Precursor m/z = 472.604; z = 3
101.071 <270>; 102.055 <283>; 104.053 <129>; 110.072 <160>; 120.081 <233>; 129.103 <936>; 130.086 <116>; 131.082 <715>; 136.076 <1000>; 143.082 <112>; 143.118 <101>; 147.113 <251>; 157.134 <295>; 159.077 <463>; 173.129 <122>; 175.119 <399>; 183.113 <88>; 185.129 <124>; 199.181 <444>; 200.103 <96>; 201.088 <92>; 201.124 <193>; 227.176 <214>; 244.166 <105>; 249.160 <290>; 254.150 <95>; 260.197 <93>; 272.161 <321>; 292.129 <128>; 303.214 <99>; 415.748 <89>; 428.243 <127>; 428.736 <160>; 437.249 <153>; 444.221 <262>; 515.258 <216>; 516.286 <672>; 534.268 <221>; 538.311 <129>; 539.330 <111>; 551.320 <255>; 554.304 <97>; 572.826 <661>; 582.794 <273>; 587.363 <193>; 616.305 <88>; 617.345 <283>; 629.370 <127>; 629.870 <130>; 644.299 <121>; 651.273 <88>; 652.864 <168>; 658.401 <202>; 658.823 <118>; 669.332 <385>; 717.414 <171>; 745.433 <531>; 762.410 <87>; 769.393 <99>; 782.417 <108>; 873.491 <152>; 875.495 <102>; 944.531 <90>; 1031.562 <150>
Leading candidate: SAILSAQSAANVRK [0.99]
PTMs: none; Molecular formula: C59H106N20O20; Matched intensity: 45%; Backbone bonds with an ion: 10 of 13; Source protein: Calcineurin-binding protein cabin-1 (CABIN1, Q9Y6J0); Location: 2174-2187; Taxon: Homo sapiens; Measured neutral mass: 1414.790 Da; Stretches of unproven order: S1-A2, A10-V12
Assigned peaks: 129.10 is y1-H2O | 131.08 is a2 | 516.29 is y10²⁺ | 572.83 is y11²⁺ | 745.43 is y7 | 159.08 is b2 | 272.16 is b3 | 101.07 is Q immonium | 147.11 is y1 | 658.40 is y6 | 587.36 is y5 | 428.74 is y8-NH3²⁺ | 437.25 is y8²⁺ | 873.49 is y8 | 1031.56 is y10 | 629.87 is y12²⁺+i | 428.24 is y8-H2O²⁺ | 629.37 is y12²⁺ | 130.09 is y1-NH3 | 244.17 is a3 | 303.21 is y2 | 254.15 is b3-H2O | 944.53 is y9

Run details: Species: Homo sapiens. Sample conditions: strain: K562; material: nuclear fraction; extract: total protein; method: nanoLC-MS/MS Q Exactive Plus, data-dependent. Proteolysis was carried out with trypsin. Ions fragmented via HCD.